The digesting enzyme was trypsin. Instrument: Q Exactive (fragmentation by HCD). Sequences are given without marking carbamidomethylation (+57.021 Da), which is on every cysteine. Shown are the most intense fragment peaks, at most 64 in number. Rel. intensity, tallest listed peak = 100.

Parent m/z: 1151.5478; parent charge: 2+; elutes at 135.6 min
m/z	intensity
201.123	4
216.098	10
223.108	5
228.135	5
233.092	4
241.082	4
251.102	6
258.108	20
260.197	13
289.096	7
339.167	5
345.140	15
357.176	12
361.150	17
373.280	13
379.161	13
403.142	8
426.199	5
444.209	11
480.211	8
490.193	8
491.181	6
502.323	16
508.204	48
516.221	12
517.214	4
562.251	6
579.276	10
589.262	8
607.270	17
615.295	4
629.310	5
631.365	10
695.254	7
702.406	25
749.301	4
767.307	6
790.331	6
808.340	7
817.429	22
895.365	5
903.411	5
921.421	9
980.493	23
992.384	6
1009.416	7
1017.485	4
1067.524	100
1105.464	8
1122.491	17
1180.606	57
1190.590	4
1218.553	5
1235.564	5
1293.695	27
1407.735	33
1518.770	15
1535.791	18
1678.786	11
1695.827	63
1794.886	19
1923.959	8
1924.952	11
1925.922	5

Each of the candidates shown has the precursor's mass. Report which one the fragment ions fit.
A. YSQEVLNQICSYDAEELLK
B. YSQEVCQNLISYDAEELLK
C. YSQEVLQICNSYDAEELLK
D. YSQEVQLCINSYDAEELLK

B
b and y ions matched: 16 for A, 23 for B, 16 for C and 16 for D.

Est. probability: 99%
Explained peaks: 260.20 y2, 373.28 y3, 502.32 y4, 631.37 y5, 702.41 y6, 817.43 y7, 980.49 y8, 1067.52 y9, 1180.61 y10, 1293.70 y11, 1407.74 y12, 1535.79 y13, 1695.83 y14, 1794.89 y15, 251.10 b2, 379.16 b3, 508.20 b4, 607.27 b5, 767.31 b6, 895.37 b7, 1009.42 b8, 1122.49 b9, 1235.56 b10, 1518.77 y13-NH3, 1678.79 y14-NH3, 1017.49 y17-H2O^2, 233.09 b2-H2O, 361.15 b3-H2O, 490.19 b4-H2O, 491.18 b4-NH3, 589.26 b5-H2O, 749.30 b6-H2O, 992.38 b8-NH3, 1105.46 b9-NH3, 1218.55 b10-NH3, 223.11 a2, 480.21 a4, 579.28 a5, 201.12 IS internal, 216.10 SQ internal, 228.14 NL internal, 258.11 QE internal, 289.10 CQ internal, 339.17 QEV-H2O internal, 345.14 SQE internal, 357.18 QEV internal, 403.14 CQN internal, 444.21 SQEV internal, 516.22 CQNL internal